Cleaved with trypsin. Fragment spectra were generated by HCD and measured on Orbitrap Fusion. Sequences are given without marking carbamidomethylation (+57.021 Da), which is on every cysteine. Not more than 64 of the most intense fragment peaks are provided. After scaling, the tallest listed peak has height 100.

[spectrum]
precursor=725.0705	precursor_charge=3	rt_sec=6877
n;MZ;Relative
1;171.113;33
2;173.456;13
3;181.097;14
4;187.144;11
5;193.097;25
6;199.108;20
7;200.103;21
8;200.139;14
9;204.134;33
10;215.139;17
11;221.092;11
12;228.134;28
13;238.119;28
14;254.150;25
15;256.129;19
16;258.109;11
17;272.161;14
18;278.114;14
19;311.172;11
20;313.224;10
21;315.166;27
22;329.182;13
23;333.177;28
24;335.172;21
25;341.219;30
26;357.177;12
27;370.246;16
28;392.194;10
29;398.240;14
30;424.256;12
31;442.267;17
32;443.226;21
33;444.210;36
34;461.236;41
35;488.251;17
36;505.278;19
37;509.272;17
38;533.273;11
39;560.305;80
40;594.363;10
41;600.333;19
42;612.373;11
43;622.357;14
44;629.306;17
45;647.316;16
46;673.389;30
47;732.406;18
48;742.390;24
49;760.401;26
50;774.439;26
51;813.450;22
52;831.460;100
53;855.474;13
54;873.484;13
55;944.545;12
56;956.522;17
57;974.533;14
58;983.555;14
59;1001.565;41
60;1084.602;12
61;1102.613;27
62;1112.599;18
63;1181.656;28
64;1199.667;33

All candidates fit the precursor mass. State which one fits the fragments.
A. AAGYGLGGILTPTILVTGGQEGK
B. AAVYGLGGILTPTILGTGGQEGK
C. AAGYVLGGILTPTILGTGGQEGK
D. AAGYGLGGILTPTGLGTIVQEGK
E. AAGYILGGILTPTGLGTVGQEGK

Choice D (AAGYGLGGILTPTGLGTIVQEGK). Looking at matched b and y ions, we get 13 for A, 3 for B, 4 for C, 18 for D and 4 for E.

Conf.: very high, 99%
Matched peaks:
y2+: 204.134
y3+: 333.177
y4+: 461.236
y5+: 560.305
y6+: 673.389
y7+: 774.439
y8+: 831.460
y9+: 944.545
y10+: 1001.565
y11+: 1102.613
y12+: 1199.667
y12++: 600.333
b3+: 200.103
b6+: 533.273
b8+: 647.316
b9+: 760.401
b10+: 873.484
b11+: 974.533
y3-H2O+: 315.166
y4-H2O+: 443.226
y4-NH3+: 444.210
y8-H2O+: 813.450
y10-H2O+: 983.555
y11-H2O+: 1084.602
y12-H2O+: 1181.656
b8-H2O+: 629.306
b9-H2O+: 742.390
b10-H2O+: 855.474
b11-H2O+: 956.522
a6+: 505.278
a9+: 732.406
internal GL: 171.113
internal TP-H2O: 181.097
internal LT-CO: 187.144
internal GY-CO: 193.097
internal TP: 199.108
internal VQ-CO: 200.139
internal LT: 215.139
internal GY: 221.092
internal VQ: 228.134
internal PTG-H2O: 238.119
internal TGL-H2O: 254.150
internal PTG: 256.129
internal QE: 258.109
internal TGL: 272.161
internal GYG: 278.114
internal TGLG: 329.182
internal IVQ: 341.219
internal VQE: 357.177
internal TIVQ: 442.267